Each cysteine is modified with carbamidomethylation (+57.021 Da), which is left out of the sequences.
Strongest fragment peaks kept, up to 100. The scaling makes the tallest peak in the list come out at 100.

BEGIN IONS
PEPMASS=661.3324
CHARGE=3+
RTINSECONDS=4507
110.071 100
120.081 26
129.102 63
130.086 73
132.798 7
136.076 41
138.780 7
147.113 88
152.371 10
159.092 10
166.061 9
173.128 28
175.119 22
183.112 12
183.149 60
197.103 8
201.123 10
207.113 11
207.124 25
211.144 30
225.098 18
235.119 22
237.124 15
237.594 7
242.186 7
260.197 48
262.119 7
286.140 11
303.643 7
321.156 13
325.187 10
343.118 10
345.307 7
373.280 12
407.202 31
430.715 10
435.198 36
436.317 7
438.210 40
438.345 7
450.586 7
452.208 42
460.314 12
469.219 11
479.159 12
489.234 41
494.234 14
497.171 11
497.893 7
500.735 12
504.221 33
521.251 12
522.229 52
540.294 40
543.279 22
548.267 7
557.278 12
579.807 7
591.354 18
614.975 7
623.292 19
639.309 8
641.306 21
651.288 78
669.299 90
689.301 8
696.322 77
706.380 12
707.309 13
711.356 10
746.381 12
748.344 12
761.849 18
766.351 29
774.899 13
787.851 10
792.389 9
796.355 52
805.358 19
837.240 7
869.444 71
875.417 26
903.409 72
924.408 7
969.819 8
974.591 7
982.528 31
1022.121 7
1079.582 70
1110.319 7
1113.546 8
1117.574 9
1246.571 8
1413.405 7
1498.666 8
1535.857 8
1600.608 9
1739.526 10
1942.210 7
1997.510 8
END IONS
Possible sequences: {"(-17.03)-QVSHSFPHPLYDMSLLK": "high"}
Precursor error: -0.7 ppm | Observed mass: 1980.975 Da | Stretches of unproven order: Q1-H4
Fragment assignments: 147.113 -> y1, 260.197 -> y2, 373.280 -> y3, 460.314 -> y4, 591.354 -> y5, 706.380 -> y6, 869.444 -> y7, 982.528 -> y8, 1079.582 -> y9, 540.294 -> y9^2, 435.198 -> b4, 522.229 -> b5, 669.299 -> b6, 766.351 -> b7, 903.409 -> b8, 452.208 -> b8^2, 500.735 -> b9^2, 1113.546 -> b10, 557.278 -> b10^2, 696.322 -> b12^2, 761.849 -> b13^2, 805.358 -> b14^2, 129.102 -> y1-H2O, 130.086 -> y1-NH3, 242.186 -> y2-H2O, 504.221 -> b5-H2O, 651.288 -> b6-H2O, 748.344 -> b7-H2O, 548.267 -> b10-H2O^2, 796.355 -> b14-H2O^2, 183.112 -> a2, 407.202 -> a4, 494.234 -> a5, 641.306 -> a6, 875.417 -> a8, 173.128 -> int SL-CO, 183.149 -> int PL-CO, 197.103 -> int SH-CO, 201.123 -> int SL, 207.124 -> int PH-CO, 211.144 -> int PL, 225.098 -> int SH, 235.119 -> int PH, 469.219 -> int HSFP, 489.234 -> int PLYD, 497.171 -> int YDMS, 707.309 -> int PLYDMS, 110.071 -> Imm-H, 120.081 -> Imm-F, 136.076 -> Imm-Y

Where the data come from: In terms of species, the sample is from Homo sapiens. Experimental condition: clinical group: histologically normal; time: adult; material: prostate; extract: SDS-PAGE gel protein fractionation; method: gel fractionation, LTQ Orbitrap Elite; fraction: 17. How were the ions fragmented? By HCD.